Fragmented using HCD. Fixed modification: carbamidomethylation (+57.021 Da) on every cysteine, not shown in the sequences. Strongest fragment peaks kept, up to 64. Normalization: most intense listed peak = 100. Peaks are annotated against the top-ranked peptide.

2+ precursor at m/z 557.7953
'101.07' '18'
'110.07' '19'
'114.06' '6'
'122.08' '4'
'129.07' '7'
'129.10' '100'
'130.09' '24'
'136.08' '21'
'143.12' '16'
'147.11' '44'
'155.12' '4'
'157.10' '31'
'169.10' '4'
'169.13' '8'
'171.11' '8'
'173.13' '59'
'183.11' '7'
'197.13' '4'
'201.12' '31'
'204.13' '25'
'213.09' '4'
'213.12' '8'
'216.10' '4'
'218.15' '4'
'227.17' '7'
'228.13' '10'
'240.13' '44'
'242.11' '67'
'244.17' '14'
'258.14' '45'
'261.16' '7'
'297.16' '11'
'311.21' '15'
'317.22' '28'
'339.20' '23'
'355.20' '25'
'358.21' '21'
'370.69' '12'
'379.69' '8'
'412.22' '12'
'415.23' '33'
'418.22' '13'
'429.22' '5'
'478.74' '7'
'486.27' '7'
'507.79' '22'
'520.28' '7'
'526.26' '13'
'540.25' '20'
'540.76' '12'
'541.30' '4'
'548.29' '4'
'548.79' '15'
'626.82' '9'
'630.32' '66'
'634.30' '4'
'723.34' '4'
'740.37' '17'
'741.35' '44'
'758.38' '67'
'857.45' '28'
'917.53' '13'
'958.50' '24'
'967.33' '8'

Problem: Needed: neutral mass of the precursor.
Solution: 1113.576 Da, from (m/z − 1.00728) × 2.

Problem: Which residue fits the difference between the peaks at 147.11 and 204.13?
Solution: The gap equals 57.02 and corresponds to glycine (G), which has a residue mass of 57.02.

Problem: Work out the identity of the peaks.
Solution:
y1 +K 147.11
y2 +G 204.13
y3 +G 261.16
y4 +P 358.21
y5 +G 415.23
y7 +SQ 630.32
y8 +Q 758.38
y8²⁺ 379.69
y9 +V 857.45
y9²⁺ 429.22
y10 +T 958.50
b2 +GV 157.10
b3 +T 258.14
y1-NH3 130.09
y6-NH3 526.26
y8-NH3 741.35
y8-H2O²⁺ 370.69
y11-H2O²⁺ 520.28
b3-H2O 240.13
b4-H2O 339.20
a2 129.10
prec-H2O²⁺ 548.79
internal VT-CO 173.13
internal VT-H2O 183.11
internal VT 201.12
internal QS 216.10
internal VQ 228.13
imm Q 101.07

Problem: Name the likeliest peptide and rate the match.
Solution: GVTVQSQGPGGK [0.99]

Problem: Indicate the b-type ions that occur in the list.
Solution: b2 and b3.

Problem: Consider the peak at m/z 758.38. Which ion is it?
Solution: The peak at m/z 758.38 is y8: the last 8 residues (QSQGPGGK), charge 1+.

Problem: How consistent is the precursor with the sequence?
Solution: The error is -1.6 ppm relative to the theoretical m/z of 557.7962.